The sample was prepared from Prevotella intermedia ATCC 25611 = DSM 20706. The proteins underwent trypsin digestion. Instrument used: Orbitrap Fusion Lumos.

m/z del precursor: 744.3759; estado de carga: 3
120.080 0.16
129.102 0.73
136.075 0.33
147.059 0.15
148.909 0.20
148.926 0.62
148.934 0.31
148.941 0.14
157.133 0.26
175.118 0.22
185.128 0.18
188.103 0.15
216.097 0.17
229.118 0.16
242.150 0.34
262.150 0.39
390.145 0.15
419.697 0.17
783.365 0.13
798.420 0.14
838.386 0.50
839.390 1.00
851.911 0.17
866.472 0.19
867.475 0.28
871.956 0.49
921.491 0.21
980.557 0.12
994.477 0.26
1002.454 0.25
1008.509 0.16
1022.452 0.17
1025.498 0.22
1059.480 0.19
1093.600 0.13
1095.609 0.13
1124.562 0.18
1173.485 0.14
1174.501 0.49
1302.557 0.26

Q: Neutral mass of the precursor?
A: By the relation M = (m/z − 1.00728) × 3, M is 2230.106 Da.

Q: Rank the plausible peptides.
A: NTC(pam)VFSTLGIVNKYDKDSR
Reliability: 0.90
Competing matches: none in contention

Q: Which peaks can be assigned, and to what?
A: 175.118 y(1), 262.150 y(2), 783.365 y(6), 1025.498 y(8), 1124.562 y(9), 798.420 y(14)(2+), 871.956 y(15)(2+), 921.491 y(16)(2+), 1008.509 y(17)(2+), 216.097 b(2), 390.145 b(3), 188.103 a(2), 120.080 Imm-F, 136.075 Imm-Y

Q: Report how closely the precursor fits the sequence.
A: By calculation the m/z is 744.3757, which means an error of +0.3 ppm.

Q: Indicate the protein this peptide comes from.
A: Hemin-binding protein (PIOMA14_I_1548, A0A0S3UKL2), residues 438 to 456; number of other genes with the same peptide: 8.

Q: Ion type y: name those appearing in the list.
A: y1, y2, y6, y8, y9, y14, y15, y16 and y17.

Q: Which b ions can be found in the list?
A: b2 and b3.